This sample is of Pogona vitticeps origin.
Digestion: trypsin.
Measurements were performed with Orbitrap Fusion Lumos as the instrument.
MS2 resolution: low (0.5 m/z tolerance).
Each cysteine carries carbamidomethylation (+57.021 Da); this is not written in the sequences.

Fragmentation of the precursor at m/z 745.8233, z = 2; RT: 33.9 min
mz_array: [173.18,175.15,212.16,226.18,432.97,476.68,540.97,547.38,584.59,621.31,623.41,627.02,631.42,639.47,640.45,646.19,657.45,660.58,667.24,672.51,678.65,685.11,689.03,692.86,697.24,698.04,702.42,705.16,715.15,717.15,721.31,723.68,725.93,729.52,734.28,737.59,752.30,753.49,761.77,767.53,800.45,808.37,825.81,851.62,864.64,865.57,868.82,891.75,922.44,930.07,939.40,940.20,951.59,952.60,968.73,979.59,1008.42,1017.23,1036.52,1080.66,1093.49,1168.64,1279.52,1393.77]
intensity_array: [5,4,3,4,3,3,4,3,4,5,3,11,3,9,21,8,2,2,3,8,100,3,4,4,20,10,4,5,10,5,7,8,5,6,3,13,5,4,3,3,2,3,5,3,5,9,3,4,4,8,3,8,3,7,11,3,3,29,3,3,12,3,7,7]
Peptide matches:
  PNWGGGNKCGACGR | 99%
PTMs: only the fixed ones; Cleavages seen: 8 of 13; Precursor neutral mass: 1489.632 Da
What each peak is: 175.15: y1, 808.37: y7, 922.44: y8, 979.59: y9, 1036.52: y10, 1093.49: y11, 547.38: y11(2+), 1279.52: y12, 640.45: y12(2+), 1393.77: y13, 697.24: y13(2+), 212.16: b2